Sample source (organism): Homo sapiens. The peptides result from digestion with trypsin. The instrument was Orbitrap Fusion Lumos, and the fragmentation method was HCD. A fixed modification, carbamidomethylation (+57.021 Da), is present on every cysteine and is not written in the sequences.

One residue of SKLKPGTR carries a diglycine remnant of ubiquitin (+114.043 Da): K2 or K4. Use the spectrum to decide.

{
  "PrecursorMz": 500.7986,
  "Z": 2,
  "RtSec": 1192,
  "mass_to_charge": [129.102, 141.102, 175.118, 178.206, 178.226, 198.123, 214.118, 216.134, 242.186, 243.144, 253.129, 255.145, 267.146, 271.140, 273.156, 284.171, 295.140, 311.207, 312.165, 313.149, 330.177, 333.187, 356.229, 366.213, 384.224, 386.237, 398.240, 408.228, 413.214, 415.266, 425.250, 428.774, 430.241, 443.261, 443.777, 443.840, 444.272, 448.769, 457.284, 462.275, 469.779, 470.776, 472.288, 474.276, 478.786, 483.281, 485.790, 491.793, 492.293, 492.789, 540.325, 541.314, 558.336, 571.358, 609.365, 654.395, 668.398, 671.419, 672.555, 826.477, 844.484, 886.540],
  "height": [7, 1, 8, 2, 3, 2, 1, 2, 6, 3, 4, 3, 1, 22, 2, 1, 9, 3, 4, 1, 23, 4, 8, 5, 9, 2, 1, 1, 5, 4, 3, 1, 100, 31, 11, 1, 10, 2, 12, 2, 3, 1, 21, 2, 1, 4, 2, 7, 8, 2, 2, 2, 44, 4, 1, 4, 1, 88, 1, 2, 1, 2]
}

When tested against b3 at 443.261, y5 at 558.336 and y6 at 671.419, the placement at K2 holds and the placement at K4 does not. The site is K2, and the peptide is written SK(+114.04)LKPGTR.

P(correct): 99%
Peak annotations:
ion	m/z
y1	175.118
y3	333.187
y4	430.241
y5	558.336
y6	671.419
y7++	457.284
b2	330.177
b3	443.261
b4	571.358
b7	826.477
y4-NH3	413.214
y5-H2O	540.325
y5-NH3	541.314
y6-NH3	654.395
y7-NH3++	448.769
b2-H2O	312.165
b2-NH3	313.149
b3-H2O	425.250
a3	415.266
prec-H2O++	491.793
internal LK	242.186
internal K(+114.04)L	356.229
internal KPGT	384.224
prec-H2O++ isotope	492.293